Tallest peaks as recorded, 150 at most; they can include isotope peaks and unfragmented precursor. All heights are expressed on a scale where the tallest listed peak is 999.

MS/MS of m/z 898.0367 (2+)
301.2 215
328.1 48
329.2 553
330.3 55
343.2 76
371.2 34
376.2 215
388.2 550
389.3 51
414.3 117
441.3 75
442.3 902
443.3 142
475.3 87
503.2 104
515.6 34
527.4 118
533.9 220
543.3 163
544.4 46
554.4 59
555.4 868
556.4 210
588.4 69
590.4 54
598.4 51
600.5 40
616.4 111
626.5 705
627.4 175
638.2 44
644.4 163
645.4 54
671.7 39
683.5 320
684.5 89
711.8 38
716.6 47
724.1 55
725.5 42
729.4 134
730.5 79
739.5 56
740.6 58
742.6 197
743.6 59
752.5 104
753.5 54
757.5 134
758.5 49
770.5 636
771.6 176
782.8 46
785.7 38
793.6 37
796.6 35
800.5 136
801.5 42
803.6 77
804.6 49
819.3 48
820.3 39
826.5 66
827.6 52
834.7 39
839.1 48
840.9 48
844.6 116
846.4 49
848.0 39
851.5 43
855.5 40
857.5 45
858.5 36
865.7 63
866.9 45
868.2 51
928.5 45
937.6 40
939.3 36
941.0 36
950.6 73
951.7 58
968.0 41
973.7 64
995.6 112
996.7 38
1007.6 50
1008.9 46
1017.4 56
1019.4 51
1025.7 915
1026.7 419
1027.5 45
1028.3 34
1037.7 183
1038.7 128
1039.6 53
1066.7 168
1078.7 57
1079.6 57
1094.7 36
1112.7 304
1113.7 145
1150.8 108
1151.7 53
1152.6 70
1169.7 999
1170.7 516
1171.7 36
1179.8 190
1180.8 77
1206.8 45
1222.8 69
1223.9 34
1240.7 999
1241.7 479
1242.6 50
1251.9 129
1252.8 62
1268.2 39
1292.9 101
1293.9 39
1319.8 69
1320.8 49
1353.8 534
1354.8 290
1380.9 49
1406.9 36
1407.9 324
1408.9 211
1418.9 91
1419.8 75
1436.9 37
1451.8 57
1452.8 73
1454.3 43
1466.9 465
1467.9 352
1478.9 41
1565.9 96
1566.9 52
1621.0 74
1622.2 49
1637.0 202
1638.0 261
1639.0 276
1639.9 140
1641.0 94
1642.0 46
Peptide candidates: {"[+229.1629]-VLLAGSPQALIDAAAR": "99%"}
Molecular formula: C77[13C]4H140N21[15N]O23 | Matched intensity: 69% | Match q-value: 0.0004 | Observed mass: 1794.059 Da | Order not shown by the fragments: none
Fragment assignments: 301.2 [a1], 329.2 [b1], 388.2 [y4], 389.3 [y4 isotope], 414.3 [a2], 442.3 [b2], 443.3 [b2 isotope], 503.2 [y5], 527.4 [a3], 555.4 [b3], 556.4 [b3 isotope], 616.4 [y6], 626.5 [b4], 627.4 [b4 isotope], 683.5 [b5], 684.5 [b5 isotope], 729.4 [y7], 730.5 [y7 isotope], 742.6 [a6], 752.5 [b6-H2O], 753.5 [b6-H2O isotope], 770.5 [b6], 771.6 [b6 isotope], 800.5 [y8], 801.5 [y8 isotope], 928.5 [y9], 995.6 [b8], 996.7 [b8 isotope], 1007.6 [y10-H2O], 1025.7 [y10], 1026.7 [y10 isotope], 1066.7 [b9], 1112.7 [y11], 1113.7 [y11 isotope], 1152.6 [y12-NH3], 1169.7 [y12], 1170.7 [y12 isotope], 1179.8 [b10], 1180.8 [b10 isotope], 1222.8 [y13-H2O], 1223.9 [y13-H2O isotope], 1240.7 [y13], 1241.7 [y13 isotope], 1292.9 [b11], 1293.9 [b11 isotope], 1353.8 [y14], 1354.8 [y14 isotope], 1407.9 [b12], 1408.9 [b12 isotope], 1466.9 [y15], 1467.9 [y15 isotope], 1478.9 [b13], 1621.0 [b15]

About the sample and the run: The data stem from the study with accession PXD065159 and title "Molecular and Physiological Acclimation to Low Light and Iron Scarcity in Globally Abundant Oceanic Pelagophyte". The biological source of the sample is Pelagomonas calceolata. Sample conditions: strain: CCMP1756; material: cells; medium: Aquil synthetic seawater; mixed conditions: iron replete, deplete and resupply at high and low light, day and night, plus pooled reference; fraction: 9. The protease here was trypsin. The mass spectrometer used was LTQ Orbitrap Velos, with CID as the fragmentation method. The fragment scans are low resolution (about ±0.5 m/z).